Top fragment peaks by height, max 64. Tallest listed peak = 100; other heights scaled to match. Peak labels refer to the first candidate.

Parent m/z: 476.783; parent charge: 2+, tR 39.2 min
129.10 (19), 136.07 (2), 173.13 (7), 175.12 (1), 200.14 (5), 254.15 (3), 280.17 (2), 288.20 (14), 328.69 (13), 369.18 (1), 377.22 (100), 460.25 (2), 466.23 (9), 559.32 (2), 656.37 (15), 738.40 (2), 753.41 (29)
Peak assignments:
175.12,y1
200.14,b2
254.15,int(PVG)
280.17,y5 2+
288.20,y2
328.69,y6 2+
369.18,int(PVGD)
377.22,y7 2+
460.25,y4
466.23,int(PPVGD)
559.32,y5
656.37,y6
753.41,y7
What it could be:
1) AKPPVGDLR, probability 0.99
Mods: none
Share of listed intensity explained: 87%
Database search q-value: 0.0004
Measured neutral mass: 951.551 Da
Specificity: one end was not made by the enzyme

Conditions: In terms of species, the sample is from Heligmosomoides polygyrus bakeri. Experimental condition: material: excretory-secretory products; time: L4 stage (6 days post infection). Proteolysis: trypsin. Acquisition was done on LTQ Orbitrap Elite.